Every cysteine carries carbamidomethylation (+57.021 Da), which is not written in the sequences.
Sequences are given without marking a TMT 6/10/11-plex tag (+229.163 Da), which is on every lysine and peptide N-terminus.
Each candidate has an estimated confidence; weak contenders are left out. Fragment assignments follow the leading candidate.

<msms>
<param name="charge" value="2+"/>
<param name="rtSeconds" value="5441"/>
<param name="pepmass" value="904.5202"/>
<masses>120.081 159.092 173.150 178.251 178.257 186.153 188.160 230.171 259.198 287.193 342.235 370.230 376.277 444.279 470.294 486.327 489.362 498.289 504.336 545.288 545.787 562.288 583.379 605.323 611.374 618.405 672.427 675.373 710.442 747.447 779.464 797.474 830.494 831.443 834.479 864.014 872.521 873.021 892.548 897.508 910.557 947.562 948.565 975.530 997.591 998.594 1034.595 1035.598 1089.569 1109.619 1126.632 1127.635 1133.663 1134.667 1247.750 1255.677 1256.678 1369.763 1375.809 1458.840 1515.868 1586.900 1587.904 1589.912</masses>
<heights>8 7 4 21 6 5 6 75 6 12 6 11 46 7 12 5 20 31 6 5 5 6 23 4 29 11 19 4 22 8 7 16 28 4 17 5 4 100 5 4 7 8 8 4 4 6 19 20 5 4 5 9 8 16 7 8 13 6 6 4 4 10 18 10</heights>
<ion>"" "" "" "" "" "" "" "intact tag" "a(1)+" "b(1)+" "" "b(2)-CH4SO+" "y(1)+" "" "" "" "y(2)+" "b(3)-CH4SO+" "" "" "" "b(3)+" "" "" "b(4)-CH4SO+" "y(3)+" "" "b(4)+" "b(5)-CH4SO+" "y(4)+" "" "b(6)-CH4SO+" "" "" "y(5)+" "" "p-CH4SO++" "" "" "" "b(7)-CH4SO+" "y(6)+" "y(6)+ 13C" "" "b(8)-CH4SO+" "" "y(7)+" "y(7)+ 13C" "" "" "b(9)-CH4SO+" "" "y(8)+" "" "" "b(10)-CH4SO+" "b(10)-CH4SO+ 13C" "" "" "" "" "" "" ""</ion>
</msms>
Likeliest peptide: GM[Oxidation]QIVSLSEEIK
Chance of being right: 0.99
Alternative assignments: -
Chemical formula: C73[13C]8H140N16[15N]2O25S; Precursor error: +5.1 ppm; Backbone bonds with an ion: 10 of 11; From protein: RNA polymerase, sigma-24 subunit, ECF subfamily (Dhaf_2838, B8FXE3); Position in protein: 77-88; Species: Desulfitobacterium hafniense; Observed mass: 1807.026 Da; Residues whose order the peaks leave open: M2-Q3

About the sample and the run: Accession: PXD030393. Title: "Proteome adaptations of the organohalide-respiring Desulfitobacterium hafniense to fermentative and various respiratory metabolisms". Source organism: Desulfitobacterium hafniense DCB-2. The sample: strain: DCB-2; material: cells; extract: OFF-Gel peptide fraction; fraction: 02. Proteolysis was carried out with trypsin. These are HCD spectra acquired on Orbitrap Fusion Lumos.